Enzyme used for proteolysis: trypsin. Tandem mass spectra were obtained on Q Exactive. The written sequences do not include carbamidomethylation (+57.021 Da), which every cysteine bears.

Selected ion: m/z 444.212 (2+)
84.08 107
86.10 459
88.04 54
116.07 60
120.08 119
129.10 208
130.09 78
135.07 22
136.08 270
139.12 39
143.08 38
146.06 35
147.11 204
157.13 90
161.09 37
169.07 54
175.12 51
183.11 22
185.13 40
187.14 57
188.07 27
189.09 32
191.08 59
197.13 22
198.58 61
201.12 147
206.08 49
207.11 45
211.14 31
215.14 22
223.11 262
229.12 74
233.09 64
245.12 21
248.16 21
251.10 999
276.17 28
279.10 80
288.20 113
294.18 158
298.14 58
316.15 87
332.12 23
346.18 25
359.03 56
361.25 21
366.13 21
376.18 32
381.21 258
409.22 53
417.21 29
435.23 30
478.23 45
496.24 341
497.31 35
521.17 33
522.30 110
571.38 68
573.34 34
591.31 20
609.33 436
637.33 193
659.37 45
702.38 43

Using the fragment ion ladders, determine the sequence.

Precursor at m/z 444.212 and 2+, hence neutral mass 886.409 Da.

y series read C-terminus first; origin at water plus a proton (19.018):
y1 147.11: +128.09 = K
y2 294.18: +147.07 = F
y3 381.21: +87.03 = S
y4 496.24: +115.03 = D
y5 609.33: +113.09 = L/I
From the end of the y ladder to the whole peptide (MH+): 278.09 = tentatively D + Y, or M + M(+15.99), order unknown

That gives [278.09]LDSFK; these steps do not settle the rest. Read L as L or I.

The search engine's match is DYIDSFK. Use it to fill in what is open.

278.09 Da is DY, whose residues add up to 278.090.
Whole peptide: calculated 886.407 Da, measured 886.409.

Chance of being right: 99%
Peak assignments: Imm-K-NH3 (84.08), Imm-L/I (86.10), a1 (88.04), Imm-F (120.08), y1-H2O (129.10), y1-NH3 (130.09), Imm-Y (136.08), y1 (147.11), int(ID-CO) (201.12), int(ID) (229.12), a2 (251.10), y2-H2O (276.17), b2 (279.10), y2 (294.18), int(IDS-H2O) (298.14), int(IDS) (316.15), y3 (381.21), y4-H2O (478.23), y4 (496.24), y5-H2O (591.31), y5 (609.33)
Probably co-isolated: SYDIFSR, charge 2, m/z 444.22; its peaks: y1 (175.12), b3 (366.13), y3 (409.22), y4 (522.30), y5 (637.33)